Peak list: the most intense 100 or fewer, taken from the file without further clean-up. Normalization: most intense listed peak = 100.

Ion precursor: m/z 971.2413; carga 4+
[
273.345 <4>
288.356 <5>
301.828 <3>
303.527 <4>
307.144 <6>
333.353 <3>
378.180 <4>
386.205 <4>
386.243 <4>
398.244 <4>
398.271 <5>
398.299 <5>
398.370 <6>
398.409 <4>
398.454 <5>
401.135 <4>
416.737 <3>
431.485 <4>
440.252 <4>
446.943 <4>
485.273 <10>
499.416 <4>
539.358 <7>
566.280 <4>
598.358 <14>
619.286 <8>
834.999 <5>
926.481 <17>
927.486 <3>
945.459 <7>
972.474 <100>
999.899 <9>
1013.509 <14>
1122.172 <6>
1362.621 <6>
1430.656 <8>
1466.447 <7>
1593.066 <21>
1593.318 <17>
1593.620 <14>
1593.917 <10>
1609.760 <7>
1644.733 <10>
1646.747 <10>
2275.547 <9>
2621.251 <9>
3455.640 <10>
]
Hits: {"ALSGGVLPVSAVLADDSVMLTIQPGEHGSTYGGNPLAC[Carbamidomethyl]K": "60%", "other": "40%"}
Ion assignments: 307.144 y2, 378.180 y3, 386.205 b5, 485.273 b6, 598.358 b7, 1644.733 y16

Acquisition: In terms of species, the sample is from Schistosoma mansoni. Recorded for this sample: material: esophageal fragment; time: adult, 45 days after mouse infection. Protein cleavage by trypsin.